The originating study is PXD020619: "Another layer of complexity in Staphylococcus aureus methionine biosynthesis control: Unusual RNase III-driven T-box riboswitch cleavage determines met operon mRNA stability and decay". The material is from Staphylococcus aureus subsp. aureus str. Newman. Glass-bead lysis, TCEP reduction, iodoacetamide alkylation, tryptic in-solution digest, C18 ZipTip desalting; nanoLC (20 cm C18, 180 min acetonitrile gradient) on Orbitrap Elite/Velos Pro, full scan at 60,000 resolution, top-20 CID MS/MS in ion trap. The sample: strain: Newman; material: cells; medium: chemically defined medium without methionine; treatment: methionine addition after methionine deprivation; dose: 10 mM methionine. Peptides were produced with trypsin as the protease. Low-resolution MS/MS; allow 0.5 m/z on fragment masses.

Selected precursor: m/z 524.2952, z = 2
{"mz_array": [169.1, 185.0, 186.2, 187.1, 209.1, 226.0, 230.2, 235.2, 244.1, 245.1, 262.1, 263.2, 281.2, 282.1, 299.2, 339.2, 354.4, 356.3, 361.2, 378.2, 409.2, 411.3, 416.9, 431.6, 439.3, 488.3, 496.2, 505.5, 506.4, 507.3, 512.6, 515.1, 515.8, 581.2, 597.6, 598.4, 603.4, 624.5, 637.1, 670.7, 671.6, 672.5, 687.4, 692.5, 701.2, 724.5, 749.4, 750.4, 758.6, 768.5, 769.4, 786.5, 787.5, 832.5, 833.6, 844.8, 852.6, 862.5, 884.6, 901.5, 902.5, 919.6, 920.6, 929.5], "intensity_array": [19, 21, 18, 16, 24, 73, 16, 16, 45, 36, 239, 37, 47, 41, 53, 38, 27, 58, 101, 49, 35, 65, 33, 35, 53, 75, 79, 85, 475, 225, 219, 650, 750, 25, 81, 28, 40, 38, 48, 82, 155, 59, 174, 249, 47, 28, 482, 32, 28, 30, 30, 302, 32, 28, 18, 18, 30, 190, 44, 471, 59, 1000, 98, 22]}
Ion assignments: 262.1 is y2 | 361.2 is y3 | 692.5 is y6 | 749.4 is y7 | 862.5 is y8 | 919.6 is y9 | 299.2 is b3 | 356.3 is b4 | 687.4 is b7 | 786.5 is b8 | 901.5 is b9 | 244.1 is y2-H2O | 169.1 is b2-NH3 | 281.2 is b3-H2O | 339.2 is b4-NH3 | 506.4 is b6-H2O | 768.5 is b8-H2O | 769.4 is b8-NH3 | 884.6 is b9-NH3 | 515.1 is parent-H2O^2+ | 750.4 is y7 13C | 787.5 is b8 13C | 920.6 is y9 13C
Best hit: KGIGPAYVDK
Assignment confidence: confident
Molecular formula: C48H78N12O14; Calculated mass: 1046.5760 Da; Cleavages seen: 7 of 9; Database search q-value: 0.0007; Species: Staphylococcus aureus; Precursor neutral mass: 1046.576 Da; Residues the ladder does not order: P5-Y7